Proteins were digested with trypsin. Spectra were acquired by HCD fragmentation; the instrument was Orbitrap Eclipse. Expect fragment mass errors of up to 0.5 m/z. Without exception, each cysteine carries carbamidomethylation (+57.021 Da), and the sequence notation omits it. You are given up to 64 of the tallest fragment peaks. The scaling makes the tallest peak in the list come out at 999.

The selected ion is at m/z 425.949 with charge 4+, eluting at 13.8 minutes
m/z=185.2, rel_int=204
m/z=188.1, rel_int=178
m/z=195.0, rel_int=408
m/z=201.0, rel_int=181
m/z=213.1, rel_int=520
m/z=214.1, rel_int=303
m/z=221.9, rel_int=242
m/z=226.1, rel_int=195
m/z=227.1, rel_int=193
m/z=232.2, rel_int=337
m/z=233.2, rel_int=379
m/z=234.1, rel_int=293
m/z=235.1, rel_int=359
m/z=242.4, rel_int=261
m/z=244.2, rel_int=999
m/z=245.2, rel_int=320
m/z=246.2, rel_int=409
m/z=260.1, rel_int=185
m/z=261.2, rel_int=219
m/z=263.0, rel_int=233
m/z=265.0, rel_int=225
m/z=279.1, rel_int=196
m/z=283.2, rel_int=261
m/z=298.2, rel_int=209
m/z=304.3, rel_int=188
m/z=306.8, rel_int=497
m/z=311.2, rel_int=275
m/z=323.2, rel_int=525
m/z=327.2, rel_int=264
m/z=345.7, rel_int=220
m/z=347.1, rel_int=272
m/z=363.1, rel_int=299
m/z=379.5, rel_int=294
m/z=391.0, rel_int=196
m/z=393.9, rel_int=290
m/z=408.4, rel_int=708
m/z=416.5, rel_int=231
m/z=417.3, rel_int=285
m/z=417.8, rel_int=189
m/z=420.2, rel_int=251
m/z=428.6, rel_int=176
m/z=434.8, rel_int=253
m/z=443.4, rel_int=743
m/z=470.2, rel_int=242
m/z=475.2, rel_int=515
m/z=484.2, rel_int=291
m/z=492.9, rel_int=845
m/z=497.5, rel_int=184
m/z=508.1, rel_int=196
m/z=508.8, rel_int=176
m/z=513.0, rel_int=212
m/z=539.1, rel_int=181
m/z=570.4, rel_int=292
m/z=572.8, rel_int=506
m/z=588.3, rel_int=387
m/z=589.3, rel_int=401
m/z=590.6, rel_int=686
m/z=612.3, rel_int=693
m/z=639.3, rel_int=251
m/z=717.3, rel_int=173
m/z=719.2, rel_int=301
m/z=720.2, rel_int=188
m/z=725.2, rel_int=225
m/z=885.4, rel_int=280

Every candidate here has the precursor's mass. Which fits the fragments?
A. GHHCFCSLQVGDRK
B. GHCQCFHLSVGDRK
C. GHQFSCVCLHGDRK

C
How many b and y ions match? 10 for A, 7 for B and 19 for C.

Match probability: 0.99
Labelled peaks: 475.2 -> y4 | 612.3 -> y5 | 306.8 -> y5 2+ | 725.2 -> y6 | 885.4 -> y7 | 443.4 -> y7 2+ | 492.9 -> y8 2+ | 572.8 -> y9 2+ | 195.0 -> b2 | 323.2 -> b3 | 470.2 -> b4 | 279.1 -> b5 2+ | 717.3 -> b6 | 539.1 -> b5-H2O